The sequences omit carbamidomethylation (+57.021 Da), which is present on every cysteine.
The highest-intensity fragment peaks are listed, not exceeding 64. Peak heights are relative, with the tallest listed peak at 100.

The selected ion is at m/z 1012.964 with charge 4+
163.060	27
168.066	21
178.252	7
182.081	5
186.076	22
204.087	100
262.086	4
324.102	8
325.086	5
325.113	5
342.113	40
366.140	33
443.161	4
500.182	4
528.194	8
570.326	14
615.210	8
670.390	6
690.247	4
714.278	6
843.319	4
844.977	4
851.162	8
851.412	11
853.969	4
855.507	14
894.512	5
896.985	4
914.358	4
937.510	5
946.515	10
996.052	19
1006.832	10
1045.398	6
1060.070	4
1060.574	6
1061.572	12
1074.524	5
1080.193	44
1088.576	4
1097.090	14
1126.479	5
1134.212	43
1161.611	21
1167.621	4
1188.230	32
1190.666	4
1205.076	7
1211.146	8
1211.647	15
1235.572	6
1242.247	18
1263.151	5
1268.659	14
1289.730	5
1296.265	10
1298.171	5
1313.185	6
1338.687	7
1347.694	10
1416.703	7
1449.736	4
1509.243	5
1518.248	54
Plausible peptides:
#1 TIDRLAGKPTHVN[Glycan:HexNAc2Hex5]VSVVMAEVDGTCY | very likely, 90%
Modified residues: an N-glycan of composition HexNAc2Hex5 on N13
Molecular formula: C167H274N36O75S2
Monoisotopic mass: 4047.8175 Da
Share of listed intensity explained: 64%
Bond coverage: 14 of 25
From protein: Isoform 1 of Immunoglobulin heavy constant alpha 1 (IGHA1, P01876-1)
Taxon: Homo sapiens
Order taken from the database: T1-A6, G7-K8, P9-H11, N13-V16
Peak annotations:
* 204.087 = oxonium HexNAc
* 1518.248 = Y1^2
* 1080.193 = Y2^3
* 1134.212 = Y3^3
* 342.113 = y2
* 366.140 = oxonium HexHexNAc
* 1188.230 = Y4^3
* 186.076 = oxonium HexNAc-H2O
* 168.066 = oxonium HexNAc-2H2O
* 1242.247 = Y5^3
* 855.507 = b8
* 615.210 = y5
* 528.194 = oxonium Hex2HexNAc
* 324.102 = y2-H2O
* 1416.703 = Y0^2
* 714.278 = y6
* 670.390 = b6
* 1060.574 = b20^2 M+1
* 1045.398 = y9
* 182.081 = y1
* 1289.730 = b12
* 894.512 = b17^2
* 844.977 = b16^2
* 262.086 = int TC
* 500.182 = y4
* 1060.070 = b20^2
* 443.161 = y3
* 1190.666 = b11
* 843.319 = y7
* 914.358 = y8

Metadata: Sample from Homo sapiens. Experimental condition: material: blood plasma IgG; clinical group: healthy control. Cleavage enzyme: trypsin. Instrument: Orbitrap Fusion Lumos; fragmentation: HCD.